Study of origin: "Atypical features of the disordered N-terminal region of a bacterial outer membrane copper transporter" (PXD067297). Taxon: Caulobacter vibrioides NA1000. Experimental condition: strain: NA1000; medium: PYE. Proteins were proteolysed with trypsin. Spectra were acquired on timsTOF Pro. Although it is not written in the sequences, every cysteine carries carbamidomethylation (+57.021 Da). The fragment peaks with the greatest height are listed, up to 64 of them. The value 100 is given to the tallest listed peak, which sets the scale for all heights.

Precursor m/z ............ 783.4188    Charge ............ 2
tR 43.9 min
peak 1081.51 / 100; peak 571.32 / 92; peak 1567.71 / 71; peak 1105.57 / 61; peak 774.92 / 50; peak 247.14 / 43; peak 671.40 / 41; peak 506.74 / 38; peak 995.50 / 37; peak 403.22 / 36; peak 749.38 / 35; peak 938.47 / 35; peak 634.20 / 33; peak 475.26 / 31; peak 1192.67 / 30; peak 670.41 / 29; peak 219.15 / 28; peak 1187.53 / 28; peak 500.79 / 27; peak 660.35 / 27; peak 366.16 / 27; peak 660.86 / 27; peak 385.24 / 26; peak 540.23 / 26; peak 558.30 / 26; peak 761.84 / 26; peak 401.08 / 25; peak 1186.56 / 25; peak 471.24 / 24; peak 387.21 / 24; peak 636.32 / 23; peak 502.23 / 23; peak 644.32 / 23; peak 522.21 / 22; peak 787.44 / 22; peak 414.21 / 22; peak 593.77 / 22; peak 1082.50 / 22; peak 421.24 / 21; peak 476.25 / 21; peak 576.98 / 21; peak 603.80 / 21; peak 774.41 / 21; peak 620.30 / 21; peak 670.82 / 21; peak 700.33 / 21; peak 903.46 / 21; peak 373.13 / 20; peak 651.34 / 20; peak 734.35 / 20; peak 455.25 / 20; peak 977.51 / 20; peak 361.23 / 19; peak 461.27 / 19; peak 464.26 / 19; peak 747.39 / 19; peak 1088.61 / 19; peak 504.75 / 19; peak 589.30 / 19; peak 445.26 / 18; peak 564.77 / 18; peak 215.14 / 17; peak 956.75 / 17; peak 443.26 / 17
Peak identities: none made
Candidate sequences: unassigned
Neutral mass: 1564.823 Da